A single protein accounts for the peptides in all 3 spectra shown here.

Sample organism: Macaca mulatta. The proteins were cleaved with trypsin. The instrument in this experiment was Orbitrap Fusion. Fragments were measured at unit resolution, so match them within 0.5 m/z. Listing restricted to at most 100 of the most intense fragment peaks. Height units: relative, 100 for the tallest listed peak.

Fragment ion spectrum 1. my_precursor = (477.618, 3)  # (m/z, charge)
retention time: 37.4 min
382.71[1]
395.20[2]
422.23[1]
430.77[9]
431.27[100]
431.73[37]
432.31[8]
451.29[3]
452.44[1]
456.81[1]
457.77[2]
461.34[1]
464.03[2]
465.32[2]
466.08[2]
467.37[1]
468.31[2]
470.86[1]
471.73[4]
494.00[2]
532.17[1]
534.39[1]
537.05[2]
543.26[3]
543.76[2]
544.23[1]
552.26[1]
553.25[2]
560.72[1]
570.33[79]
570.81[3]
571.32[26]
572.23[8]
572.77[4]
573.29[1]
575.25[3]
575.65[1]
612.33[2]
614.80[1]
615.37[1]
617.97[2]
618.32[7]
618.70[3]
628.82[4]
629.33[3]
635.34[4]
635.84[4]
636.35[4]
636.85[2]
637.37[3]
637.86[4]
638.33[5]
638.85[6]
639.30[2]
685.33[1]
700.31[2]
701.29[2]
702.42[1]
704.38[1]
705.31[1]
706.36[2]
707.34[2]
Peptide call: [TMTpro]-RVVSDPQGIR (prob. 0.99)
Interpreted peaks: {"570.33": "y5+", "431.27": "b5++"}

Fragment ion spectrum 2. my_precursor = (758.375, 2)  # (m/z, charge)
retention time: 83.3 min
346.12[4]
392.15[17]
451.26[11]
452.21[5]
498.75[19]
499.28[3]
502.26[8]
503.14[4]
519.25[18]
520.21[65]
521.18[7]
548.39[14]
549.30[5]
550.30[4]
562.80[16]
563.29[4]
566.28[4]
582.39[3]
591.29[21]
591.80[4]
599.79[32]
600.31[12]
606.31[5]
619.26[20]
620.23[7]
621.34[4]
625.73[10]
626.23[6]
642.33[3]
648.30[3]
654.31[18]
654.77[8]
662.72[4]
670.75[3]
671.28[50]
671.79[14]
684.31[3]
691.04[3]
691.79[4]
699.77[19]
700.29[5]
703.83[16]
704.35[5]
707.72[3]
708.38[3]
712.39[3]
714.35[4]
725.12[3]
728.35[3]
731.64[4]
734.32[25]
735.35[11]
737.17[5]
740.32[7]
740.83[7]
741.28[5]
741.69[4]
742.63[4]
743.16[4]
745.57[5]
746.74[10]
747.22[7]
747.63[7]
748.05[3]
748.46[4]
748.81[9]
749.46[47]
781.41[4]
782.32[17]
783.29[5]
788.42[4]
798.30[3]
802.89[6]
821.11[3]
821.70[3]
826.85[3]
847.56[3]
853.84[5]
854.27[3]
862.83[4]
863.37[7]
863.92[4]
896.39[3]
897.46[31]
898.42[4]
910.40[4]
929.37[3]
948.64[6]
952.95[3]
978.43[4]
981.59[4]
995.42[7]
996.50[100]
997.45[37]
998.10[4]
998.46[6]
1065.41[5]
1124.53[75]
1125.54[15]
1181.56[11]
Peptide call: [TMTpro]-DVSQYVQGC[Carbamidomethyl]GV (prob. 0.99)
Interpreted peaks: {"392.15": "y4+", "520.21": "y5+ +Q", "619.26": "y6+ +V", "782.32": "y7+ +Y", "910.40": "y8+ +Q", "997.45": "y9+ +S", "519.25": "b2+ +[TMTpro]-DV", "606.31": "b3+ +S", "734.32": "b4+ +Q", "897.46": "b5+ +Y", "996.50": "b6+ +V", "1124.53": "b7+ +Q", "1181.56": "b8+ +G", "978.43": "b6-H2O+", "749.46": "precursor-H2O++", "521.18": "y5+ isotope", "620.23": "y6+ isotope", "735.35": "b4+ isotope", "783.29": "y7+ isotope", "898.42": "b5+ isotope", "1125.54": "b7+ isotope"}

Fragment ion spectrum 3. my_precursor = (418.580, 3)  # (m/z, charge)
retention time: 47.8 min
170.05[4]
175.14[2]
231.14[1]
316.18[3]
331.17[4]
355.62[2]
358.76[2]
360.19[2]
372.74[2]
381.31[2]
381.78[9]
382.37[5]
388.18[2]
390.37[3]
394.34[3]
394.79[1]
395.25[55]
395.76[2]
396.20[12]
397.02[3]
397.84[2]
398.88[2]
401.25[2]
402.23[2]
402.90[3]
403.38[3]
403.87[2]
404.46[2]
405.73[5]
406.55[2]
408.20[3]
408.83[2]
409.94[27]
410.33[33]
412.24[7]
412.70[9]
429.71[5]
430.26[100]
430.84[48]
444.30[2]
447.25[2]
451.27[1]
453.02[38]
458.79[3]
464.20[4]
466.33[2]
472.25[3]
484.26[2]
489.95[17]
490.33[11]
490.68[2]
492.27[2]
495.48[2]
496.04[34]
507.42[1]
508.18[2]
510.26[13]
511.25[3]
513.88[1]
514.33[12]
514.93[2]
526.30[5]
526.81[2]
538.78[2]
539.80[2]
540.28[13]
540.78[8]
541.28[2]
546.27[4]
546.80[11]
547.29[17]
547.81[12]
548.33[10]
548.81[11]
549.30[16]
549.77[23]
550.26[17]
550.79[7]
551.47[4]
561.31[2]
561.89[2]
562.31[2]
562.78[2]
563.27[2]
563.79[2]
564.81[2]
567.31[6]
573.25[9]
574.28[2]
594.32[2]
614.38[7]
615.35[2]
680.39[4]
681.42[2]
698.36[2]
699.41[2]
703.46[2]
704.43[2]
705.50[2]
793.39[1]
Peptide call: [TMTpro]-RLGLDGYR (prob. 0.98)
Interpreted peaks: {"175.14": "y1+ +R", "395.25": "y3+ +GY", "510.26": "y4+ +D", "680.39": "y6+ +GL", "430.26": "b5++", "540.28": "b7++ +GY", "412.70": "precursor-H2O+++", "511.25": "y4+ isotope", "681.42": "y6+ isotope"}

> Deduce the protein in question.
Lysozyme C (LYZ, P30201).

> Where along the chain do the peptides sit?
RLGLDGYR (32-39), RVVSDPQGIR (116-125), DVSQYVQGCGV (138-148).

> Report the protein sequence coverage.
Together they cover 29 out of 148 residues (20%).